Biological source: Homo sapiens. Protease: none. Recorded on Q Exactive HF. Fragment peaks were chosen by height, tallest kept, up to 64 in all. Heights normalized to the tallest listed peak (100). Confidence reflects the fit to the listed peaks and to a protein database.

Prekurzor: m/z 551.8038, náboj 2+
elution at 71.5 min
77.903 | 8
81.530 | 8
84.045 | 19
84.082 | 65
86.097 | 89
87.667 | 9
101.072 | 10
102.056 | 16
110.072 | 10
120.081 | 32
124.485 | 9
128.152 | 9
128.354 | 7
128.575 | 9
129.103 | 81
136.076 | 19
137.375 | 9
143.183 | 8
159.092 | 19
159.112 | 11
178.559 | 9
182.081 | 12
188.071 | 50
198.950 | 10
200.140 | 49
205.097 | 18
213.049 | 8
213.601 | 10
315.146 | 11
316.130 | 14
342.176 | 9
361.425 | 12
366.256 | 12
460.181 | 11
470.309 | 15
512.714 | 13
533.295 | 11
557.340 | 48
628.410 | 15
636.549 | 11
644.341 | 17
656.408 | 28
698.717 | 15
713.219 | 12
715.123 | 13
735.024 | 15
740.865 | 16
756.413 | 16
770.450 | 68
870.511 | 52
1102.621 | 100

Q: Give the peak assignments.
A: y(1) +W at 205.097 | b(4) at 470.309 | b(5) +S at 557.340 | b(6) +V at 656.408 | b(7) +N at 770.450 | y(2)-H2O at 315.146 | y(2)-NH3 at 316.130 | a(6) at 628.410 | int VNQ at 342.176 | immonium Q-NH3 at 84.045 | immonium L/I at 86.097 | immonium Q at 101.072 | immonium W at 159.092

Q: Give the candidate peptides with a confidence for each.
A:
1. IRSISVNQW (prob. 0.99)